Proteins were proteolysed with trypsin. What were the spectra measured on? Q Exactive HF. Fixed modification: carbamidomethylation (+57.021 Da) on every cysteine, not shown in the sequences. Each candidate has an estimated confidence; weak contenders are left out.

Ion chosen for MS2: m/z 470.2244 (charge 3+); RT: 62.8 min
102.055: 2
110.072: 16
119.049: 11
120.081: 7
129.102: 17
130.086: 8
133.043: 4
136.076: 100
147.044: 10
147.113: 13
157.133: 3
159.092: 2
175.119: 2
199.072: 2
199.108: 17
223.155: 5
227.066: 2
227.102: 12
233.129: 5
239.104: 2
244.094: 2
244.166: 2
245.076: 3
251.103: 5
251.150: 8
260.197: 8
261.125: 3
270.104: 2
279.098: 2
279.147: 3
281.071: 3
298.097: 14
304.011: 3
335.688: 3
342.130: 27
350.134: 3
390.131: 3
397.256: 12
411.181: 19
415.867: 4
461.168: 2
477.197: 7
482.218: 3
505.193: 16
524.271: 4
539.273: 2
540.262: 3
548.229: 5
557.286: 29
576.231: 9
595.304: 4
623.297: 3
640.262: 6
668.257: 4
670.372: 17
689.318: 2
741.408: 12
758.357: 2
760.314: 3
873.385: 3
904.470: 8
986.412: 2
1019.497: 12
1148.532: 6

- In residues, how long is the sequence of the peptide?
  The peptide has 11 residues.

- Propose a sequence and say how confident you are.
  YPEDYALCHIK
Confidence: 0.99

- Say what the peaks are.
  136.076 = Y immonium | 557.286 = y4 | 342.130 = internal-PED | 411.181 = internal-LCH | 670.372 = y5 | 129.102 = y1-H2O | 199.108 = internal-PE-CO | 505.193 = b4 | 110.072 = H immonium | 298.097 = internal-CH | 147.113 = y1 | 397.256 = y3 | 741.408 = y6 | 227.102 = internal-PE | 1019.497 = y8 | 576.231 = internal-PEDYA | 251.150 = internal-HI | 130.086 = y1-NH3 | 260.197 = y2 | 904.470 = y7 | 477.197 = a4 | 1148.532 = y9 | 640.262 = a5 | 223.155 = internal-HI-CO | 251.103 = internal-DY-CO | 233.129 = a2 | 415.867 = y10+++ | 133.043 = C(cam) immonium | 668.257 = b5 | 335.688 = y5++ | 245.076 = internal-ED | 540.262 = y4-NH3 | 350.134 = internal-DYA | 261.125 = b2 | 482.218 = internal-ALCH | 623.297 = y10++ | 279.147 = y4++ | 227.066 = internal-ED-H2O | 689.318 = internal-PEDYAL | 102.055 = E immonium | 279.098 = internal-DY | 270.104 = internal-CH-CO | 539.273 = y4-H2O